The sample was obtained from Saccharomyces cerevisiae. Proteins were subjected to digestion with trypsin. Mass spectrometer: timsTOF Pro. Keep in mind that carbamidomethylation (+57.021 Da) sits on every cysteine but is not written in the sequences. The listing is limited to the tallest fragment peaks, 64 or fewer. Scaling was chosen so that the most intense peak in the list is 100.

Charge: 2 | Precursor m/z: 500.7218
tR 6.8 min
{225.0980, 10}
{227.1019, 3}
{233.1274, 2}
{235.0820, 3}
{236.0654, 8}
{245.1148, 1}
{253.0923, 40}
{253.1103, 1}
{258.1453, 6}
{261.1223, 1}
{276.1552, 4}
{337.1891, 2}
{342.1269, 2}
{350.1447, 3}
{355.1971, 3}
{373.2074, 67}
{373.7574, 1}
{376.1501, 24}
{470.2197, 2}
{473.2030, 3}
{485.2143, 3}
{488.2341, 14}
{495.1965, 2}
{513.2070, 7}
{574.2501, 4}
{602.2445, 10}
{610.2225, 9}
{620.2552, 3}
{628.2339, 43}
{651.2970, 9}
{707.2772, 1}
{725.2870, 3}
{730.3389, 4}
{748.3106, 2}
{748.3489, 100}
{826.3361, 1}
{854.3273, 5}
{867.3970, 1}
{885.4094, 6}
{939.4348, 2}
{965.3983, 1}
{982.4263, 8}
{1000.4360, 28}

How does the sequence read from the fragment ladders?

For precursor m/z 500.7218 and charge 2+: neutral mass 999.429 Da.

y fragments, read from the C-terminus, starting with one water and one proton (19.018):
y2 276.1552: +257.1374 = maybe E + K, or R + T; order not shown
y3 373.2074: +97.0522 = P
y4 488.2341: +115.0267 = D
y5 651.2970: +163.0629 = Y
y6 748.3489: +97.0519 = P
y7 885.4094: +137.0605 = H
From the last y ion up to MH+: 115.03 = D

b series, read from the N-terminus, beginning at a proton (1.007):
b2 253.0923: +252.0850 = maybe D + H; order not shown
b3 350.1447: +97.0524 = P
b4 513.2070: +163.0623 = Y
b5 628.2339: +115.0269 = D
b6 725.2870: +97.0531 = P
b7 854.3273: +129.0403 = E
Mass difference, last b ion to MH+ minus H2O: 128.10 = K

The matched peptide reads DHPYDPEK and has a calculated mass of 999.430 Da.

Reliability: 0.99
Assignments: 276.16 y_2; 373.21 y_3; 488.23 y_4; 651.30 y_5; 748.35 y_6; 885.41 y_7; 253.09 b_2; 350.14 b_3; 513.21 b_4; 628.23 b_5; 725.29 b_6; 854.33 b_7; 258.15 y_2-H2O; 355.20 y_3-H2O; 470.22 y_4-H2O; 730.34 y_6-H2O; 867.40 y_7-H2O; 235.08 b_2-H2O; 495.20 b_4-H2O; 610.22 b_5-H2O; 707.28 b_6-H2O; 225.10 a_2; 485.21 a_4; 826.34 a_7; 1000.44 prec; 227.10 internal PE; 233.13 internal PY-CO; 261.12 internal PY; 342.13 internal DPE; 376.15 internal PYD; 473.20 internal PYDP; 602.24 internal PYDPE